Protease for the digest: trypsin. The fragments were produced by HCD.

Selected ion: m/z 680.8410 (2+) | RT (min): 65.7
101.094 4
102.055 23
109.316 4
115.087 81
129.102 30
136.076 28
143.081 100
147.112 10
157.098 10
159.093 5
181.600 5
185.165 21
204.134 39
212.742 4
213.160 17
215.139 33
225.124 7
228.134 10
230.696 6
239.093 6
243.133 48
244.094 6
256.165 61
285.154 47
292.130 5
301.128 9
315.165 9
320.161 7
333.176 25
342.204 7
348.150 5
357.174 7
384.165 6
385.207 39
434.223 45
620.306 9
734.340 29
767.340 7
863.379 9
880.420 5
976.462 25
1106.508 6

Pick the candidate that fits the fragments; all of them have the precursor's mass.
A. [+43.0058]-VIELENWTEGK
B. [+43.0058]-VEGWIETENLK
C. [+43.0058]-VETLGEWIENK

Result: A, [+43.0058]-VIELENWTEGK.

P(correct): 99%
Assignments:
143.081 b1
115.087 a1
256.165 b2
243.133 internal-IE
434.223 y4
204.134 y2
385.207 b3
215.139 internal-IE-28
129.102 y1-18
734.340 y6
976.462 y8
333.176 y3
102.055 Imm-E
147.112 y1
863.379 y7
301.128 internal-NW
620.306 y5
315.165 y3-18
357.174 internal-LEN
225.124 internal-IE-18
244.094 internal-EN
159.093 Imm-W